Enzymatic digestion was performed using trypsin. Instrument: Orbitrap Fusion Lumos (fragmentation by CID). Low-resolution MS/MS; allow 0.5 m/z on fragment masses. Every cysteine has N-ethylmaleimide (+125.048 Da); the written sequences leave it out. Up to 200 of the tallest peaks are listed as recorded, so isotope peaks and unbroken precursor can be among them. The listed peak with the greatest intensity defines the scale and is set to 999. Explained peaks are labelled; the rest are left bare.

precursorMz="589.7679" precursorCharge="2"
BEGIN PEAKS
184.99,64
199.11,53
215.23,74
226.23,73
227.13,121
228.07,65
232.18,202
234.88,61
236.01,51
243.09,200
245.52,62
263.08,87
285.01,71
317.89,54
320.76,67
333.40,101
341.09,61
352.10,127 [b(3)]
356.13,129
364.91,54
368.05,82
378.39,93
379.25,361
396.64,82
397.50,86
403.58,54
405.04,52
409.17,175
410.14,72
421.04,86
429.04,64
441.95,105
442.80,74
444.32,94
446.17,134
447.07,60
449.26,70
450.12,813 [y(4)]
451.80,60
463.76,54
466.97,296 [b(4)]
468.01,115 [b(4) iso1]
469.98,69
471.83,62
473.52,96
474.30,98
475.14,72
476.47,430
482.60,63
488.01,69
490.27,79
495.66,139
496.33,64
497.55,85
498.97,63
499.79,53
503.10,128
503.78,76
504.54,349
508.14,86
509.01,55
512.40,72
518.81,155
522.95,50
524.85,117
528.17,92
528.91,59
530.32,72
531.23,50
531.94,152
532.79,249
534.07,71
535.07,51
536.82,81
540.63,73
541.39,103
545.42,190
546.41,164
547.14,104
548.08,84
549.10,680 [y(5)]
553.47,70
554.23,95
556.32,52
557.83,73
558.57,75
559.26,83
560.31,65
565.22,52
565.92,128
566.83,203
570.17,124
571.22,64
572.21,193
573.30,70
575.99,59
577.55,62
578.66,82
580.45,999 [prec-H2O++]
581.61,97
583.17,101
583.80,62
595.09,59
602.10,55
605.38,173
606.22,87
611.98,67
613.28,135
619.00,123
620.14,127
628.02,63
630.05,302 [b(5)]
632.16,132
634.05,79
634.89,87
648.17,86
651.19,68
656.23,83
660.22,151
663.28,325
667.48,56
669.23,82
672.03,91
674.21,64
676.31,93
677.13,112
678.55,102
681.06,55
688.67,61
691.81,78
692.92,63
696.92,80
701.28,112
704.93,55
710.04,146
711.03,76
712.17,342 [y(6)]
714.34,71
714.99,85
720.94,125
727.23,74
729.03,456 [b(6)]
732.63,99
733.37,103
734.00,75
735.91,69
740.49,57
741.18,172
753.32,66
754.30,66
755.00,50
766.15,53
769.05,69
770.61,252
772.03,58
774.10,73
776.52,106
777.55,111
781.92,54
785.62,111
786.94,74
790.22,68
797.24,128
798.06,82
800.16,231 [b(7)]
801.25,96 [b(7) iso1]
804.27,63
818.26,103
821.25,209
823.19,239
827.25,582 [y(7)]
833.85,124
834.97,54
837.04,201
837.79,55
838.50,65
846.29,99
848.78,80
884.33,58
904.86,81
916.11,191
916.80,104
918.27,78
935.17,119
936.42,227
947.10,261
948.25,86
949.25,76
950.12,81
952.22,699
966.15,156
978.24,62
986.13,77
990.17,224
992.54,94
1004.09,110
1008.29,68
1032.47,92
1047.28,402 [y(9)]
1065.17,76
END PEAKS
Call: MGYDYVAFGR (0.99)
Modified residues: none
Elemental formula: C54H75N13O15S
Theoretical neutral mass: 1177.5226 Da
Share of listed intensity explained: 22%
Bond coverage: 6 of 9
Precursor neutral mass: 1177.521 Da